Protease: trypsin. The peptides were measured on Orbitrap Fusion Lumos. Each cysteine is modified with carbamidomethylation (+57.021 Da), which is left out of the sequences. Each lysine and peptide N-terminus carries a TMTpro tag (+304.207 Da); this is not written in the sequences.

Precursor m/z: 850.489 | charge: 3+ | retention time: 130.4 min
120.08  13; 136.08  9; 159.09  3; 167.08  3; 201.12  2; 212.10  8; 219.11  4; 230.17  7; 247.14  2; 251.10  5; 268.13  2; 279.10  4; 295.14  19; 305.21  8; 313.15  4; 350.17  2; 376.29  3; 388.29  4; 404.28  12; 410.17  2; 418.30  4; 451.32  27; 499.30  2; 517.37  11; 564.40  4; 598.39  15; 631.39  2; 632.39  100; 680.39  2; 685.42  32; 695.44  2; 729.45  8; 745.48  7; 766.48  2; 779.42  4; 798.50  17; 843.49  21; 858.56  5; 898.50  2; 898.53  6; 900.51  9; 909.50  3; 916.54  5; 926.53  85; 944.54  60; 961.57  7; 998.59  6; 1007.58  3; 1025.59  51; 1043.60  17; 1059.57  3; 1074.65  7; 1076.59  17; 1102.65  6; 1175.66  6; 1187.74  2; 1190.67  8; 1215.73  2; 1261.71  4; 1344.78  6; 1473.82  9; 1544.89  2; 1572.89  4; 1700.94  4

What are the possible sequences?
1. VLDPNTVFALVN(+0.98)YISFK (confidence 99%)

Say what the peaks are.
b(3) at 632.39, b(6)-H2O at 926.53, b(6) at 944.54, b(7)-H2O at 1025.59, y(3) at 685.42, y(1) at 451.32, b(5) at 843.49, internal-PNT-H2O at 295.14, y(4) at 798.50, b(7) at 1043.60, y(6) at 1076.59, y(2) at 598.39, imm F at 120.08, b(1) at 404.28, b(2) at 517.37, imm Y at 136.08, b(4) at 729.45, internal-PN at 212.10, tag ion at 305.21, b(8) at 1190.67, y(5) at 961.57, y(7) at 1175.66, internal-N(+0.98)Y-CO at 251.10, a(6) at 916.54, internal-PNT at 313.15, b(9) at 1261.71, internal-FA at 219.11, internal-N(+0.98)Y at 279.10, a(1) at 376.29, y(6)-NH3 at 1059.57, y(9)²⁺ at 680.39, internal-TV at 201.12, internal-VF at 247.14

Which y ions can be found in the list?
y1, y2, y3, y4, y5, y6, y7 and y9.

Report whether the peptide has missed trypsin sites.
It has none.

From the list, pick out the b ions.
b1, b2, b3, b4, b5, b6, b7, b8 and b9.